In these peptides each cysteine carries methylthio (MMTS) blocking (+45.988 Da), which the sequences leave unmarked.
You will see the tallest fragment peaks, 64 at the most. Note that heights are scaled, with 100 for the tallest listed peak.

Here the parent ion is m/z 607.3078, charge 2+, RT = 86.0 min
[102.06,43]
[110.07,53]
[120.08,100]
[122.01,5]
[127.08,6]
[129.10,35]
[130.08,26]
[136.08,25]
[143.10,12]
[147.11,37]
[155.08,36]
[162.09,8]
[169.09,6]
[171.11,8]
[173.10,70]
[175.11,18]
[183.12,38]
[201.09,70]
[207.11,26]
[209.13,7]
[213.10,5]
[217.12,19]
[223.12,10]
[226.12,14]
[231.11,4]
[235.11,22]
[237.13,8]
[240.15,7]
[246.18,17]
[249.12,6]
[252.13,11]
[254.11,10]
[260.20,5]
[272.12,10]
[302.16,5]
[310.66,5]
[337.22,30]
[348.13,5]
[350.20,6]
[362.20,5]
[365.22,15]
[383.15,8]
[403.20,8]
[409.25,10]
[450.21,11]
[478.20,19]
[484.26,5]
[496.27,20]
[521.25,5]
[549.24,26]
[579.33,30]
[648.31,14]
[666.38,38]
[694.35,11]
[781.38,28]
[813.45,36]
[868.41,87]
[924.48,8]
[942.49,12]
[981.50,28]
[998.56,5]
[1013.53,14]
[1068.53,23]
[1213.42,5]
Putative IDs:
1. EAAEFGLSYVK (confident)
Molecular formula: C56H84N12O18; Monoisotopic mass: 1212.6027 Da; Precursor error: -1.3 ppm; Explained intensity: 29%; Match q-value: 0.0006; Source protein: Succinate--CoA ligase [ADP-forming] subunit beta (sucC, A8FKV6); Species: Campylobacter jejuni; Neutral mass: 1212.601 Da; Order taken from the database: E1-A2, G6-L7
Identified fragments: 120.08 = immonium F | 102.06 = a1 | 666.38 = y6 | 147.11 = y1 | 813.45 = y7 | 136.08 = immonium Y | 496.27 = y4 | 246.18 = y2 | 1013.53 = y9 | 942.49 = y8 | 254.11 = b3-H2O | 409.25 = y3 | 924.48 = y8-H2O | 383.15 = b4-H2O

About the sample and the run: Source organism: Campylobacter jejuni subsp. jejuni 81116. Sample details: strain: 81116; genome: CP000814; material: cells; extract: periplasmic proteins (osmotic shock, TCA precipitation); medium: BHI with 5% fetal bovine serum; time: 16-18 h; setting: microaerobic, 37 °C. Enzyme: trypsin. Acquired on Q Exactive.